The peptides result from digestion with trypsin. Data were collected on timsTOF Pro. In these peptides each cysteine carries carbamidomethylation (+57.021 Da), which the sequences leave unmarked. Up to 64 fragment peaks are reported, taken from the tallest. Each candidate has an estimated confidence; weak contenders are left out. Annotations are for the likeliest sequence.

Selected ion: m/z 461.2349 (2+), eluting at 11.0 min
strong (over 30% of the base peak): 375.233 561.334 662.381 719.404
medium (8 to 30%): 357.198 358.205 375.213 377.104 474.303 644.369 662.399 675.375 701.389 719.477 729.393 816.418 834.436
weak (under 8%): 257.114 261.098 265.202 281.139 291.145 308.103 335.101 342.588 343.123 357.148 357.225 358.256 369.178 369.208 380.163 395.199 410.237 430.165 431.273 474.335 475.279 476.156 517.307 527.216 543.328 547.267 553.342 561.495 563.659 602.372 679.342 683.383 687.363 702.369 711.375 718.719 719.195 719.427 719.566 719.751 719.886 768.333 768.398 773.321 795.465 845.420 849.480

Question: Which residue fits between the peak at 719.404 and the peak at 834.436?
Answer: The gap amounts to 115.032; the matching residue is aspartate (D) at residue mass 115.027.

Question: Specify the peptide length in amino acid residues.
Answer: It contains 9 residues.

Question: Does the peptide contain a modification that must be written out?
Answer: Nope.

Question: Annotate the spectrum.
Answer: {"y3+ +ISR": 375.233, "y4+ +V": 474.303, "y5+ +S": 561.334, "y6+ +T": 662.381, "y7+ +G": 719.404, "y8+ +D": 834.436, "y3-H2O+": 357.225, "y3-NH3+": 358.205, "y5-H2O+": 543.328, "y6-H2O+": 644.369, "y7-H2O+": 701.389, "y8-H2O+": 816.418, "b4-H2O+": 343.123}

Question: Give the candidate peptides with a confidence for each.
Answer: SDGTSVISR [very strong]

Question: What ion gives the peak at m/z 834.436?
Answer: The peak at m/z 834.436 is y8+: the last 8 residues (DGTSVISR), charge 1+.

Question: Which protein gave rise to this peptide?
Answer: Ig-like domain-containing protein (A0A8C9XT36, Sander lucioperca), residues 62 to 70.

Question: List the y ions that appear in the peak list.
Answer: y3, y4, y5, y6, y7 and y8.

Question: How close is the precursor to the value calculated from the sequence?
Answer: Theory gives m/z 461.2354; the error is then -1.2 ppm.